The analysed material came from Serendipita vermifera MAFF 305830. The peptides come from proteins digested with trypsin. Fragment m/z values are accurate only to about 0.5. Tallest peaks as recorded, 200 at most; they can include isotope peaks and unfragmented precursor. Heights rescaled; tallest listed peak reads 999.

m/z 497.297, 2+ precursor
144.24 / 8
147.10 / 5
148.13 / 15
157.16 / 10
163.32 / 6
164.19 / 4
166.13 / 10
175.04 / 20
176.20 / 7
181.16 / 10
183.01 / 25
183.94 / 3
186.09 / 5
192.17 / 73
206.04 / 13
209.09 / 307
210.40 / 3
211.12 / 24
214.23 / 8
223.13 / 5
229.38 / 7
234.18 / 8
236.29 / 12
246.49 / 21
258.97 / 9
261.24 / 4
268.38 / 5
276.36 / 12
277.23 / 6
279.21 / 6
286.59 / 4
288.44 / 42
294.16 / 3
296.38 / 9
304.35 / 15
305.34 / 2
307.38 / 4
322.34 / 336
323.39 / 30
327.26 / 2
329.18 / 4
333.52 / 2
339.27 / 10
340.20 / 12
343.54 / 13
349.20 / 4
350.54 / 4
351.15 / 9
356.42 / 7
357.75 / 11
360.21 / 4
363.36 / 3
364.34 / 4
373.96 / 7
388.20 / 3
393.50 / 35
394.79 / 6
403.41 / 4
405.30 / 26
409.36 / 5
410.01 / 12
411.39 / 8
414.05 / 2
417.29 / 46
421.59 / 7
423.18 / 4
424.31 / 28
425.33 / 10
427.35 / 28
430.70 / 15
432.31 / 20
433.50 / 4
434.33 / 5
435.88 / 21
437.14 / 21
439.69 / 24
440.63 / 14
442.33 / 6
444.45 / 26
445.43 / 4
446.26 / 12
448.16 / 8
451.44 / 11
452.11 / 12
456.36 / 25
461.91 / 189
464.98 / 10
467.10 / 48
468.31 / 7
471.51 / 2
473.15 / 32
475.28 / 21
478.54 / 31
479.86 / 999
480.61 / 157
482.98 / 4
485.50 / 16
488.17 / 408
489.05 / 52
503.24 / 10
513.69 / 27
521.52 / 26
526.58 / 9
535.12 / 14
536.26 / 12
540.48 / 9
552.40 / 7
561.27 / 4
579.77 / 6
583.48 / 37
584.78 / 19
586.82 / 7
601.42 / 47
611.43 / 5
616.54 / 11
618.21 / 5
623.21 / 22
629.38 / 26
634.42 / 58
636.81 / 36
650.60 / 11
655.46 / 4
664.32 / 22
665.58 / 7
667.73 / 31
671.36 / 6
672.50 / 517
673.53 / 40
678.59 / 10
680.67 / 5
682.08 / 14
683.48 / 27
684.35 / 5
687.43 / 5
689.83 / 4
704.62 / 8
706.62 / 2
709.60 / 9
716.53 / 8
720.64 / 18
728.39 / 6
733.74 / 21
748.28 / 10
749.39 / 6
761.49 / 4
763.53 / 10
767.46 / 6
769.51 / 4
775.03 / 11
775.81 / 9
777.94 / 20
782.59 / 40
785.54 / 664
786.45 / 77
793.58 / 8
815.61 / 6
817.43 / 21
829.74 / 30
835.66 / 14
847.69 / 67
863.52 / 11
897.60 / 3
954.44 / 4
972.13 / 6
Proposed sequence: AHLAQLNVK 0.99
PTMs: none
Chemical formula: C44H76N14O12
Neutral mass: 992.579 Da
Residues whose order the peaks leave open: N7-V8
Ion assignments: y5 at 601.42 | y6 at 672.50 | y7 at 785.54 | y8++ at 461.91 | b2 at 209.09 | b3 at 322.34 | b5 at 521.52 | b6 at 634.42 | b8 at 847.69 | y4-NH3 at 456.36 | precursor-H2O++ at 488.17 | y6 iso1 at 673.53 | y7 iso1 at 786.45